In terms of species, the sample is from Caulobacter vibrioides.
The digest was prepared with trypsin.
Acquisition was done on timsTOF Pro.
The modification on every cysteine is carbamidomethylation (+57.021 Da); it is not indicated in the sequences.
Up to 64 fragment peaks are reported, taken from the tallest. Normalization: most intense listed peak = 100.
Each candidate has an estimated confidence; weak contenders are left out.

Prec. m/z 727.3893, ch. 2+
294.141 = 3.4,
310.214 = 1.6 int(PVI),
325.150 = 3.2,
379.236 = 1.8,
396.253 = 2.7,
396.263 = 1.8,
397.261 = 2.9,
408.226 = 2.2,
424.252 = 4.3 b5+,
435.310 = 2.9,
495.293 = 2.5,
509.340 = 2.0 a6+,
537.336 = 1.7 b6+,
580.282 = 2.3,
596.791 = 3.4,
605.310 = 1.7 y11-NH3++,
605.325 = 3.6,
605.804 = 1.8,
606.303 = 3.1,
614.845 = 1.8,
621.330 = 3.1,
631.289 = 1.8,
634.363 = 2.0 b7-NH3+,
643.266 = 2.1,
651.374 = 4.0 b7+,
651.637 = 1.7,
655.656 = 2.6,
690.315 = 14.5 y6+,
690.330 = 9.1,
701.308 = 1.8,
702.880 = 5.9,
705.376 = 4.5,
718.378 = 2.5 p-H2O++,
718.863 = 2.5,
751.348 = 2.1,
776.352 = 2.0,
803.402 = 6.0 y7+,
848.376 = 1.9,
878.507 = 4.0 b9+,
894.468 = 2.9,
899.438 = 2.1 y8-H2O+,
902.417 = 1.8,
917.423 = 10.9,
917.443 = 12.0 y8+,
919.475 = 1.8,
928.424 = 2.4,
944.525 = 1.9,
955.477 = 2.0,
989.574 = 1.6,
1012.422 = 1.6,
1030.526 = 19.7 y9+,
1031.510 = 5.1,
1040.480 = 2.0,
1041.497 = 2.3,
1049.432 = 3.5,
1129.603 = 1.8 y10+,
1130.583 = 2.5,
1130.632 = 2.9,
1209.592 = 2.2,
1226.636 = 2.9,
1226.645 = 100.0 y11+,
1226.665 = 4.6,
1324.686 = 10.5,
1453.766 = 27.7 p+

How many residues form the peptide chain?
Residue count: 14.

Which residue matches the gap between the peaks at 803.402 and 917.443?
The residue matching the gap of 114.041 is asparagine (N), residue mass 114.043.

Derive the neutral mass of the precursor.
M = (m/z − 1.00728) × 2 = 1452.764 Da.

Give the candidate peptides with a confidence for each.
AGVPVINLNQDASR
Certainty: confident
Alternatives: -